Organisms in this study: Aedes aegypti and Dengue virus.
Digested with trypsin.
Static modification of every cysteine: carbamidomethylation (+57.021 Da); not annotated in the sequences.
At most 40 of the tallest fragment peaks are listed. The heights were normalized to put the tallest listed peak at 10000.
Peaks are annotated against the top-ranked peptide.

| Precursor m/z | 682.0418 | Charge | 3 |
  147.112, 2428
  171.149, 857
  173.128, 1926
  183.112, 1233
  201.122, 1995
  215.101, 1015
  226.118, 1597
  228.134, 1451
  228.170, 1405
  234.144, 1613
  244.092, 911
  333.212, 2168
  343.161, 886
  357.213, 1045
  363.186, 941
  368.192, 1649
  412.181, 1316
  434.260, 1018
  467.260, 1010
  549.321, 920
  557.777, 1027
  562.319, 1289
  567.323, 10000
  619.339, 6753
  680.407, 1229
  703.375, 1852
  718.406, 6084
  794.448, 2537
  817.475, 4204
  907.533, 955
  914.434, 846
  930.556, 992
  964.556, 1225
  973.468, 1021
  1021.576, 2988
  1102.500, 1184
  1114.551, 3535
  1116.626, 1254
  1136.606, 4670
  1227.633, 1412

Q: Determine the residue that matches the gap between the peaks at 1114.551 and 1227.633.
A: The match is leucine or isoleucine (L/I): gap 113.082, residue mass 113.084.

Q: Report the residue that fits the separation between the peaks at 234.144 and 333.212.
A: The separation is 99.068, consistent with valine (V) at residue mass 99.068.

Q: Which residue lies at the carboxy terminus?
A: Lysine, K.

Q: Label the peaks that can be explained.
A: y1 +K = 147.112, y2 +S = 234.144, y3 +V = 333.212, y4 +T = 434.260, y6 +GA = 562.319, y7 +G = 619.339, y8 +V = 718.406, y9 +V = 817.475, y10 +I = 930.556, y12 +GE = 1116.626, b2 +VT = 201.122, b6 = 703.375, b10 = 1114.551, b10^2 = 557.777, b11 +I = 1227.633, b2-18 = 183.112, a2 = 173.128, PQ internal = 226.118, PQGE internal = 412.181

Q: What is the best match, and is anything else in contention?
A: VTNKPYPQGEIVVGGATVSK
Certainty: near certain
Alternatives: none

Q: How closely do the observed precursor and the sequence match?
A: By calculation the m/z is 682.0406, which means an error of +1.7 ppm.

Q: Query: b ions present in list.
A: b2, b6, b10 and b11.